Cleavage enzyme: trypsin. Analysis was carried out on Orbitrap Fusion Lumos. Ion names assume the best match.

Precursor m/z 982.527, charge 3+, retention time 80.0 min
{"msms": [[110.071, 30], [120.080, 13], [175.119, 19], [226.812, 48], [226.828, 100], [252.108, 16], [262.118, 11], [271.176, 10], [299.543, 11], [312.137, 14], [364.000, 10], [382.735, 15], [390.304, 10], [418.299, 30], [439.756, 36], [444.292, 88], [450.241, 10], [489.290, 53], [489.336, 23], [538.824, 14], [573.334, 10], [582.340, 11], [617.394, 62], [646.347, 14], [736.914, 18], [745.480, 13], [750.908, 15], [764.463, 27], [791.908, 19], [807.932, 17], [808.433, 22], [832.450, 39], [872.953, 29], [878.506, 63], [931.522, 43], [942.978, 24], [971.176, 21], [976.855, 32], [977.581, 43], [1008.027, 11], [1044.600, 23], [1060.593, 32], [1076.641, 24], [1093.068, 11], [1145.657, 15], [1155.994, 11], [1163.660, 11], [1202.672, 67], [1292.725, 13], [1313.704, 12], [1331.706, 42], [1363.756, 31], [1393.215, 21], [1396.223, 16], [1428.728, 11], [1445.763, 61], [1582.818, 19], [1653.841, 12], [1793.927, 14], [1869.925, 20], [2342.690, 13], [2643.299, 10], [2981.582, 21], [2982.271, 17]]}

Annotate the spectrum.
[(175.119, "y1 +R"), (444.292, "y4 +GVI"), (646.347, "y6 +SD"), (832.450, "y8 +SV"), (931.522, "y9 +V"), (1044.600, "y10 +I"), (1145.657, "y11 +T"), (573.334, "y11^2"), (1202.672, "y12 +G"), (1331.706, "y13 +E"), (1445.763, "y14 +N"), (1582.818, "y15 +H"), (791.908, "y15^2"), (1653.841, "y16 +A"), (1869.925, "y18 +SE"), (418.299, "b1 +[TMTpro]-I"), (489.336, "b2 +A"), (617.394, "b3 +Q"), (764.463, "b4 +F"), (878.506, "b5 +N"), (977.581, "b6 +V"), (1076.641, "b7 +V"), (1163.660, "b8 +S"), (1292.725, "b9 +E"), (1363.756, "b10 +A"), (750.908, "b11^2 +H"), (807.932, "b12^2 +N"), (1008.027, "b16^2"), (271.176, "y2-17"), (1313.704, "y13-18"), (1428.728, "y14-17"), (942.978, "b15-17^2"), (390.304, "a1"), (976.855, "p-17^3"), (252.108, "internal-HN"), (262.118, "internal-FN"), (110.071, "H immonium"), (120.080, "F immonium"), (808.433, "b12^2+i")]

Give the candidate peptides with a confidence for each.
[TMTpro]-IAQFNVVSEAHNEGTIVSVSDGVIR
Estimated confidence: confident

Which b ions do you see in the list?
b1, b2, b3, b4, b5, b6, b7, b8, b9, b10, b11, b12 and b16.

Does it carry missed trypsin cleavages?
None were missed.

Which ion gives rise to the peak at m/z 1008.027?
The ion b16^2 gives the peak at m/z 1008.027; it corresponds to the first 16 residues (IAQFNVVSEAHNEGTI), charge 2+.